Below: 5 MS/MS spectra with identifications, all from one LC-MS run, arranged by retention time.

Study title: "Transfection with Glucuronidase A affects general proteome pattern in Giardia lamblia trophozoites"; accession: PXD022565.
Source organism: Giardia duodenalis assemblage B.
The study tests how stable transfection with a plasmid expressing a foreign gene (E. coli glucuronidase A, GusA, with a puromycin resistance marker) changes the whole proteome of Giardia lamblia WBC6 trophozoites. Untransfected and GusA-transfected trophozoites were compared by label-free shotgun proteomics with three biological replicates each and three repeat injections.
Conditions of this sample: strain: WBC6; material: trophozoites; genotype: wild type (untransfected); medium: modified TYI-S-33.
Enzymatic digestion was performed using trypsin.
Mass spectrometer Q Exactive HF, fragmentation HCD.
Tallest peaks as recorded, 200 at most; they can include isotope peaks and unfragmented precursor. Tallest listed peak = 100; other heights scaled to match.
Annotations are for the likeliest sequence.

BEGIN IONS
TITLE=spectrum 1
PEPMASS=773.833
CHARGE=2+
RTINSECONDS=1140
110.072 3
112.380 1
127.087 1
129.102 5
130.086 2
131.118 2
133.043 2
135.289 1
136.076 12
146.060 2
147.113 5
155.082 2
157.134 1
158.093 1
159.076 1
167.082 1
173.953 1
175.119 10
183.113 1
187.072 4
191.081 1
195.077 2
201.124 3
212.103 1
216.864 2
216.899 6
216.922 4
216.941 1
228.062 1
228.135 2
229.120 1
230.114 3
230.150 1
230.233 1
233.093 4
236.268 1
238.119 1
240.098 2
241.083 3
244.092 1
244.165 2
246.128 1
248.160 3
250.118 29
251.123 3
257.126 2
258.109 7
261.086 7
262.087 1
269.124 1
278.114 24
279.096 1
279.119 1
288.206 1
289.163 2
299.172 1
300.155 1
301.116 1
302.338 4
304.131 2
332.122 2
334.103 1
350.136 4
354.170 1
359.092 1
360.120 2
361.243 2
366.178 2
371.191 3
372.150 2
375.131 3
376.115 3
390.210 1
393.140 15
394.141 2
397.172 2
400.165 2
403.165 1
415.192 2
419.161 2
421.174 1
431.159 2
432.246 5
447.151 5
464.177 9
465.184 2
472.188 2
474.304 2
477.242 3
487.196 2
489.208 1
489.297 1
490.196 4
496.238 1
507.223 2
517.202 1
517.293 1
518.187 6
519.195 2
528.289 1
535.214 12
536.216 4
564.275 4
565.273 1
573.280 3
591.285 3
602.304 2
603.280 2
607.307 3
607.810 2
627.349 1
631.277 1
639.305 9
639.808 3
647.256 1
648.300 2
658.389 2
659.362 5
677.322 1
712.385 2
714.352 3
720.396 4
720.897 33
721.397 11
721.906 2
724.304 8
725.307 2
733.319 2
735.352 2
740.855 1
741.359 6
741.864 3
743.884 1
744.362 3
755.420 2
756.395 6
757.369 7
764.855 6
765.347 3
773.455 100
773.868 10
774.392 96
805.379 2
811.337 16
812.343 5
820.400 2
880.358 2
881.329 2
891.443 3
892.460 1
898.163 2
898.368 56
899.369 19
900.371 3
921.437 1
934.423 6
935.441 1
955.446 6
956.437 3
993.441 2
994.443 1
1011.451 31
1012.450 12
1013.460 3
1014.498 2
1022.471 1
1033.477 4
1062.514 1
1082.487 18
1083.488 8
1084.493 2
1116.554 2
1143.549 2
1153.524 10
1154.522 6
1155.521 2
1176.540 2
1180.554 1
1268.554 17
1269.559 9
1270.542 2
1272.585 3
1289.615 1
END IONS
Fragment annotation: 175.119 (y1 +R), 289.163 (y2 +N), 390.210 (y3 +T), 477.242 (y4 +S), 564.275 (y5 +S), 724.304 (y6 +C[Carbamidomethyl]), 811.337 (y7 +S), 898.368 (y8 +S), 1011.451 (y9 +I), 1082.487 (y10 +A), 1153.524 (y11 +A), 1268.554 (y12 +D), 278.114 (b2 +NY), 393.140 (b3 +D), 464.177 (b4 +A), 535.214 (b5 +A), 648.300 (b6 +I), 158.093 (y1-NH3), 880.358 (y8-H2O), 993.441 (y9-H2O), 261.086 (b2-NH3), 375.131 (b3-H2O), 376.115 (b3-NH3), 447.151 (b4-NH3), 517.202 (b5-H2O), 518.187 (b5-NH3), 631.277 (b6-NH3), 250.118 (a2), 507.223 (a5), 159.076 (internal DA-CO), 183.113 (internal IS-H2O), 187.072 (internal DA), 201.124 (internal IS), 258.109 (internal DAA), 279.096 (internal YD), 350.136 (internal YDA), 371.191 (internal DAAI), 421.174 (internal YDAA), 133.043 (C(cam) immonium), 136.076 (Y immonium), 251.123 (a2 13C), 262.087 (b2-NH3 13C), 279.119 (b2 13C), 394.141 (b3 13C), 465.184 (b4 13C), 519.195 (b5-NH3 13C), 536.216 (b5 13C), 565.273 (y5 13C), 725.307 (y6 13C), 812.343 (y7 13C), 899.369 (y8 13C), 900.371 (y8 13C2), 994.443 (y9-H2O 13C), 1012.450 (y9 13C), 1013.460 (y9 13C2), 1083.488 (y10 13C), 1084.493 (y10 13C2), 1154.522 (y11 13C), 1155.521 (y11 13C2), 1269.559 (y12 13C)
Leading candidate: NYDAAISSC[Carbamidomethyl]SSTNR via the M+1 peak [secure, 99%]
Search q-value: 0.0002 | Precursor neutral mass: 1545.651 Da (M+1 peak)

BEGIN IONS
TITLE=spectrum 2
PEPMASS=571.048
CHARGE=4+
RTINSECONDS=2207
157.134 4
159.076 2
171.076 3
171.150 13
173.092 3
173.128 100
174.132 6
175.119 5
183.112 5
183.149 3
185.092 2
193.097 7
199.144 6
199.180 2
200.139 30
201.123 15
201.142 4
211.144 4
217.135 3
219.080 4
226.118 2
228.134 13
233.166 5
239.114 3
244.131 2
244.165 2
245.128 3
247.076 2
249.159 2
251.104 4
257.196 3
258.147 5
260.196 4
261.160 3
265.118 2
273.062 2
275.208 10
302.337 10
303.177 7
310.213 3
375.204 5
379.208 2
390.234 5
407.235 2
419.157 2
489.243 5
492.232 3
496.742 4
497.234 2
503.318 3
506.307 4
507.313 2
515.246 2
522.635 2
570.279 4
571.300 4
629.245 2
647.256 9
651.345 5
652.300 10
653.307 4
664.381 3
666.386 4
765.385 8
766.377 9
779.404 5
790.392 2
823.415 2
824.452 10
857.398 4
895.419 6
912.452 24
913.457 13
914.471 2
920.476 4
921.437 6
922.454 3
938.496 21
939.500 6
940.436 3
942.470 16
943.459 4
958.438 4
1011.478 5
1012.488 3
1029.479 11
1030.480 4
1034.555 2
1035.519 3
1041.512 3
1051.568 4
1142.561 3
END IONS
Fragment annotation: 275.208 (y2 +KK), 390.234 (y3 +D), 503.318 (y4 +I), 666.386 (y5 +Y), 824.452 (y7 +GT), 938.496 (y8 +N), 1051.568 (y9 +I), 201.123 (b2 +SI), 258.147 (b3 +G), 257.196 (y2-H2O), 920.476 (y8-H2O), 1034.555 (y9-NH3), 183.112 (b2-H2O), 173.128 (a2), 174.132 (a2 13C), 939.500 (y8 13C)
Leading candidate: SIGMGYHTPITAINGTYIDKK via the M+1 peak [probable, 90%]
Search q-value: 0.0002 | Source protein: SSU ribosomal protein S17P/S11 (QR46_4117, A0A132NPI8) | Precursor neutral mass: 2280.163 Da (M+1 peak)

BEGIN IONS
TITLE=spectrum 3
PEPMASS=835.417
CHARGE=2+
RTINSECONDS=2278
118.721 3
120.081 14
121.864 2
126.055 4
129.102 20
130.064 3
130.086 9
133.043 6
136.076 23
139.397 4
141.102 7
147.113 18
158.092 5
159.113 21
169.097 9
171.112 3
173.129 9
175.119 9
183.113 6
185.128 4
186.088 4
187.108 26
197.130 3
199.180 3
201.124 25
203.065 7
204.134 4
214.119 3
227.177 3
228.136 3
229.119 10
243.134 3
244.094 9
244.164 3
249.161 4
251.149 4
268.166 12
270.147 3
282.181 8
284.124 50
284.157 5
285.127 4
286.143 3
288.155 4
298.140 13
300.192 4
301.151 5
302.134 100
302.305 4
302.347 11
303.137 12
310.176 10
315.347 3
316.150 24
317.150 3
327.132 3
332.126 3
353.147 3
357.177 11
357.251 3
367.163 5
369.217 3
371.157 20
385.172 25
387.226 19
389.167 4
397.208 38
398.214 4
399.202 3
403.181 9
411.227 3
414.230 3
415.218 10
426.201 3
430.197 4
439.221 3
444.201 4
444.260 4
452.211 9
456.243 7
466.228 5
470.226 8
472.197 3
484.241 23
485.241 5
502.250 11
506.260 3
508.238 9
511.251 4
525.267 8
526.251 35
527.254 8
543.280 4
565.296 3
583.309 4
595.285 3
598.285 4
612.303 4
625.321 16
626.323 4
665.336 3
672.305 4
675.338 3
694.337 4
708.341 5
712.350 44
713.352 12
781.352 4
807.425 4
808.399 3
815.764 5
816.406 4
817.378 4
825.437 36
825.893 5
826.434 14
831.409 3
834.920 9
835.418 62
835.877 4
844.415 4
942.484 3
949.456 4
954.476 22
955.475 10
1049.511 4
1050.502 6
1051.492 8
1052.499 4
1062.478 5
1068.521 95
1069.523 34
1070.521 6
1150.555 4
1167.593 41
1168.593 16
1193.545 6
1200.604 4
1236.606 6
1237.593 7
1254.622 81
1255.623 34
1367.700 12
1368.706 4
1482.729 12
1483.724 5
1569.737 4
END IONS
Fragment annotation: 147.113 (y1 +K), 310.176 (y2 +Y), 397.208 (y3 +S), 526.251 (y4 +E), 625.321 (y5 +V), 712.350 (y6 +S), 825.437 (y7 +L), 954.476 (y8 +E), 1068.521 (y9 +N), 1167.593 (y10 +V), 1254.622 (y11 +S), 1367.700 (y12 +L), 1482.729 (y13 +D), 187.108 (b2 +VS), 302.134 (b3 +D), 415.218 (b4 +L), 502.250 (b5 +S), 844.415 (b8 +VNE), 129.102 (y1-H2O), 130.086 (y1-NH3), 508.238 (y4-H2O), 694.337 (y6-H2O), 807.425 (y7-H2O), 808.399 (y7-NH3), 1050.502 (y9-H2O), 1051.492 (y9-NH3), 1150.555 (y10-NH3), 1236.606 (y11-H2O), 1237.593 (y11-NH3), 169.097 (b2-H2O), 284.124 (b3-H2O), 484.241 (b5-H2O), 583.309 (b6-H2O), 159.113 (a2), 387.226 (a4), 816.406 (a8), 834.920 (precursor^2+), 173.129 (internal LS-CO), 183.113 (internal LS-H2O), 201.124 (internal LS), 203.065 (internal SD), 214.119 (internal VN), 229.119 (internal DL), 243.134 (internal EL), 244.094 (internal NE), 282.181 (internal LSV-H2O), 298.140 (internal SDL-H2O), 300.192 (internal LSV), 301.151 (internal SVN), 316.150 (internal SDL), 357.177 (internal NEL), 403.181 (internal SDLS), 430.197 (internal SVNE), 456.243 (internal VNEL), 136.076 (Y immonium), 285.127 (b3-H2O 13C), 303.137 (b3 13C), 317.150 (internal SDL 13C), 398.214 (y3 13C), 485.241 (b5-H2O 13C), 527.254 (y4 13C), 626.323 (y5 13C), 713.352 (y6 13C), 826.434 (y7 13C), 835.418 (precursor^2+ 13C), 955.475 (y8 13C), 1052.499 (y9-NH3 13C), 1069.523 (y9 13C), 1070.521 (y9 13C2), 1168.593 (y10 13C), 1255.623 (y11 13C), 1368.706 (y12 13C), 1483.724 (y13 13C)
Leading candidate: VSDLSVNELSVESYK via the M+1 peak [secure, 99%]
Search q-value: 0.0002 | Precursor neutral mass: 1668.819 Da (M+1 peak)

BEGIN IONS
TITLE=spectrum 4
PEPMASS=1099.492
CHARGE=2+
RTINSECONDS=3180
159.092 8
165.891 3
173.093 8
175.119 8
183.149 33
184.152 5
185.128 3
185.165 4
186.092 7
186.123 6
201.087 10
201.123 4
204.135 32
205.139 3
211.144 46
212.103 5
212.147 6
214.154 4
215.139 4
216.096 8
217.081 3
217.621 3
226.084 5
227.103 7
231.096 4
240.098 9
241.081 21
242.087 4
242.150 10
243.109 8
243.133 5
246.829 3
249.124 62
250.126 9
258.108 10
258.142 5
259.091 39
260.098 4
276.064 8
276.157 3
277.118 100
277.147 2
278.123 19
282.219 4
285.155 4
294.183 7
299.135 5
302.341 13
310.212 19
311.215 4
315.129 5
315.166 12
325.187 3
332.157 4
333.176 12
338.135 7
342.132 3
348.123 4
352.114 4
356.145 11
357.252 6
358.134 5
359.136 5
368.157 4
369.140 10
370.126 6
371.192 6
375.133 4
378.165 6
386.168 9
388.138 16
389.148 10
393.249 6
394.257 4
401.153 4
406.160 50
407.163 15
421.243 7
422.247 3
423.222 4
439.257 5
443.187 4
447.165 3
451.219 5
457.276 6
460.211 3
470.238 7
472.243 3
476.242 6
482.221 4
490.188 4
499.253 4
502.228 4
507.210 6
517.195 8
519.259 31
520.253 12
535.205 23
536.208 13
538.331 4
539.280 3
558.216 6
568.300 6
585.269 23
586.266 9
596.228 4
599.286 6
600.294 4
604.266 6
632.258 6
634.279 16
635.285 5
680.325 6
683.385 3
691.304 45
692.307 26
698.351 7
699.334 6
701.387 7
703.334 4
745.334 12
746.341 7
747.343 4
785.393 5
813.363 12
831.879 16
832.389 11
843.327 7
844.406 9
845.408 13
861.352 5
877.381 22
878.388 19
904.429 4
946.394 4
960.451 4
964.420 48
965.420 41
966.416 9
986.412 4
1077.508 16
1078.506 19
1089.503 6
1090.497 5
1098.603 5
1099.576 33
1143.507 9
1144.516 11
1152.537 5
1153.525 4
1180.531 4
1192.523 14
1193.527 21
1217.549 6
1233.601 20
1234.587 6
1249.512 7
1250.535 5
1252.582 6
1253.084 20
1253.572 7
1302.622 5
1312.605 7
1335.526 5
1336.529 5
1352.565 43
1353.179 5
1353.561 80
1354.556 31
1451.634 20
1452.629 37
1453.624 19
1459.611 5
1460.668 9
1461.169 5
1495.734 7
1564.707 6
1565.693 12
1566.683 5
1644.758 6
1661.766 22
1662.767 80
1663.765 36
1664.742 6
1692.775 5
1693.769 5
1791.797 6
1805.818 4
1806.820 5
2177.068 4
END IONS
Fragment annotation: 204.135 (y2 +GK), 333.176 (y3 +E), 519.259 (y4 +W), 634.279 (y5 +D), 691.304 (y6 +G), 877.381 (y7 +W), 964.420 (y8 +S), 1077.508 (y9 +I), 1192.523 (y10 +D), 1352.565 (y11 +C[Carbamidomethyl]), 1451.634 (y12 +V), 1564.707 (y13 +L), 1661.766 (y14 +P), 277.118 (b2 +FE), 406.160 (b3 +E), 535.205 (b4 +E), 632.258 (b5 +P), 745.334 (b6 +L), 844.406 (b7 +V), 186.123 (y2-H2O), 315.166 (y3-H2O), 502.228 (y4-NH3), 946.394 (y8-H2O), 1335.526 (y11-NH3), 1644.758 (y14-NH3), 517.195 (b4-H2O), 986.412 (b8-H2O), 249.124 (a2), 378.165 (a3), 507.210 (a4), 604.266 (a5), 183.149 (internal PL-CO), 201.123 (internal IS), 211.144 (internal PL), 227.103 (internal EP), 231.096 (internal EE-CO), 241.081 (internal EE-H2O), 259.091 (internal EE), 276.064 (internal C[Carbamidomethyl]D), 310.212 (internal PLV), 338.135 (internal EEP-H2O), 356.145 (internal EEP), 359.136 (internal WGD), 370.126 (internal EEE-H2O), 375.133 (internal VC[Carbamidomethyl]D), 388.138 (internal EEE), 389.148 (internal C[Carbamidomethyl]DI), 439.257 (internal EPLV), 585.269 (internal PLVC[Carbamidomethyl]D), 698.351 (internal PLVC[Carbamidomethyl]DI), 159.092 (W immonium), 184.152 (internal PL-CO 13C), 205.139 (y2 13C), 212.147 (internal PL 13C), 242.087 (internal EE-H2O 13C), 250.126 (a2 13C), 278.123 (b2 13C), 311.215 (internal PLV 13C), 407.163 (b3 13C), 536.208 (b4 13C), 635.285 (y5 13C), 692.307 (y6 13C), 746.341 (b6 13C), 747.343 (b6 13C2), 845.408 (b7 13C), 878.388 (y7 13C), 965.420 (y8 13C), 966.416 (y8 13C2), 1078.506 (y9 13C), 1193.527 (y10 13C), 1336.529 (y11-NH3 13C), 1353.561 (y11 13C), 1354.556 (y11 13C2), 1452.629 (y12 13C), 1453.624 (y12 13C2), 1662.767 (y14 13C), 1663.765 (y14 13C2)
Leading candidate: FEEEPLVC[Carbamidomethyl]DISWGDWEGK via the M+2 peak [secure, 99%]
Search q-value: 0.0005 | Source protein: Putative histidine phosphatase domain protein (QR46_1737, A0A132NVZ1) | Precursor neutral mass: 2196.969 Da (M+2 peak)

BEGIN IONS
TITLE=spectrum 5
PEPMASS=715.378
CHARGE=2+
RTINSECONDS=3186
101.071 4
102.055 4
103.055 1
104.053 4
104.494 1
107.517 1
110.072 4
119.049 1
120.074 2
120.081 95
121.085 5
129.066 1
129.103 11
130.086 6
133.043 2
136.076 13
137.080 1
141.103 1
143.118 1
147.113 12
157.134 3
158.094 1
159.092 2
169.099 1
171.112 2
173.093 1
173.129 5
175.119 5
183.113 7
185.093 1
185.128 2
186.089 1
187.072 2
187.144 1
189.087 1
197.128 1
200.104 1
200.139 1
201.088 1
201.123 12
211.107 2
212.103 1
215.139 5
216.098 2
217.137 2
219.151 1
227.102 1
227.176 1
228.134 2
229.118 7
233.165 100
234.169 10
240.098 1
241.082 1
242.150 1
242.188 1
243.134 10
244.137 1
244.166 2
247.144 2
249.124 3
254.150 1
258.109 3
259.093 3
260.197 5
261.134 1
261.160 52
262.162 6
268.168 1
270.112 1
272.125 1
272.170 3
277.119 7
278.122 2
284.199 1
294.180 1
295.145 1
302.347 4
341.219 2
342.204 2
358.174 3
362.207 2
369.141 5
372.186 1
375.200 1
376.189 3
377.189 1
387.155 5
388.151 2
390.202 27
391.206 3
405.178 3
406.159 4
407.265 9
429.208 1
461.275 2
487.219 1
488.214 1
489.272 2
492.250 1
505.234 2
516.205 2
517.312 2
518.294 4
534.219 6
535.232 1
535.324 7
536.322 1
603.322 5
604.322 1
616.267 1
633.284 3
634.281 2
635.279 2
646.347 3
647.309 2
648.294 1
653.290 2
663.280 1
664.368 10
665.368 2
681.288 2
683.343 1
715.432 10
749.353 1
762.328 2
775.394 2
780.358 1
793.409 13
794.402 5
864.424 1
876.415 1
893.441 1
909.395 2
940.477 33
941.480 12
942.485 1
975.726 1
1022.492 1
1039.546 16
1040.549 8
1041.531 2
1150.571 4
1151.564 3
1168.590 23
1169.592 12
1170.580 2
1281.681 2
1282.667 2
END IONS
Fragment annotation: 147.113 (y1 +K), 260.197 (y2 +L), 407.265 (y3 +F), 535.324 (y4 +Q), 664.368 (y5 +E), 793.409 (y6 +E), 940.477 (y7 +F), 1039.546 (y8 +V), 1168.590 (y9 +E), 1281.681 (y10 +L), 261.160 (b2 +FL), 390.202 (b3 +E), 489.272 (b4 +V), 1022.492 (b8), 129.103 (y1-H2O), 130.086 (y1-NH3), 242.188 (y2-H2O), 517.312 (y4-H2O), 518.294 (y4-NH3), 775.394 (y6-H2O), 1150.571 (y9-H2O), 876.415 (b7-H2O), 233.165 (a2), 362.207 (a3), 461.275 (a4), 201.123 (internal EV-CO), 211.107 (internal EV-H2O), 215.139 (internal LE-CO), 219.151 (internal VF-CO), 229.118 (internal EV), 240.098 (internal EQ-H2O), 241.082 (internal EE-H2O), 243.134 (internal LE), 247.144 (internal VF), 249.124 (internal FE-CO), 258.109 (internal EQ), 259.093 (internal EE), 277.119 (internal FE), 342.204 (internal LEV), 358.174 (internal EVF-H2O), 376.189 (internal EVF), 388.151 (internal FEE-H2O), 405.178 (internal EQF), 406.159 (internal FEE), 534.219 (internal FEEQ), 101.071 (Q immonium), 102.055 (E immonium), 120.081 (F immonium), 121.085 (F immonium 13C), 234.169 (a2 13C), 244.137 (internal LE 13C), 262.162 (b2 13C), 278.122 (internal FE 13C), 377.189 (internal EVF 13C), 391.206 (b3 13C), 665.368 (y5 13C), 941.480 (y7 13C), 942.485 (y7 13C2), 1040.549 (y8 13C), 1169.592 (y9 13C)
Leading candidate: FLEVFEEQFLK via the M+1 peak [secure, 99%]
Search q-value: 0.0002 | Source protein: Vacuolar ATP synthase subunit B (QR46_0566, A0A132NZ60) | Precursor neutral mass: 1428.741 Da (M+1 peak)